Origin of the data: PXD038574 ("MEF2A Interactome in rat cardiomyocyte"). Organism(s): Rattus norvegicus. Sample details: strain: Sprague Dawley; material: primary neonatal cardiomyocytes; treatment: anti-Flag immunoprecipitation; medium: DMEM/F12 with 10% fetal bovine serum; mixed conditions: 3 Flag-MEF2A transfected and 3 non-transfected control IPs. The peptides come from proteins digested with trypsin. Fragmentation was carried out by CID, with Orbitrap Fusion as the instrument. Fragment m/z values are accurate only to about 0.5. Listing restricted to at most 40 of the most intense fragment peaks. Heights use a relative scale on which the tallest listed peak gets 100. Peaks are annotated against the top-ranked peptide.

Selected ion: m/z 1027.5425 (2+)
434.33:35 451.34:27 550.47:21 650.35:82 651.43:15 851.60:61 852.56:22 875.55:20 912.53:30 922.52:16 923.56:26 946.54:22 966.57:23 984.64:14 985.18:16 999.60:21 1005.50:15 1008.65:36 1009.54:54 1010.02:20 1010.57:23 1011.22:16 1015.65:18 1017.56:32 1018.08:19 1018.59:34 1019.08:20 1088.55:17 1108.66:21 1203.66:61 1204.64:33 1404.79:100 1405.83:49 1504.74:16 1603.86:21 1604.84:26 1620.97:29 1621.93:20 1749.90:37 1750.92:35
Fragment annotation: 451.34 y1 +K[+304.2054]; 550.47 y2 +V; 851.60 y5 +ATE; 966.57 y6 +D; 1108.66 y8 +AA; 1404.79 y11 +PQA; 1620.97 y13 +SE; 434.33 b1 +[+304.2054]-E; 650.35 b3 +SE; 875.55 b5 +PQ; 946.54 b6 +A; 1017.56 b7 +A; 1088.55 b8 +A; 1203.66 b9 +D; 1504.74 b12 +ATE; 1603.86 b13 +V; 999.60 b7-H2O; 1018.59 p-H2O^2; 651.43 b3 M+1; 852.56 y5 M+1; 1204.64 b9 M+1; 1405.83 y11 M+1; 1604.84 b13 M+1; 1621.93 y13 M+1
Best match: [+304.2054]-ESEPQAAADATEVK[+304.2054]
Est. probability: 99%
Not ruled out: none close
Formula: C73[13C]14H144N22[15N]2O32
Theoretical neutral mass: 2053.0789 Da
Precursor mass error: -4.1 ppm
Bond coverage: 9 of 13
Protein: Brain acid soluble protein 1 (Basp1, Q05175)
Species: Rattus norvegicus
Precursor neutral mass: 2053.070 Da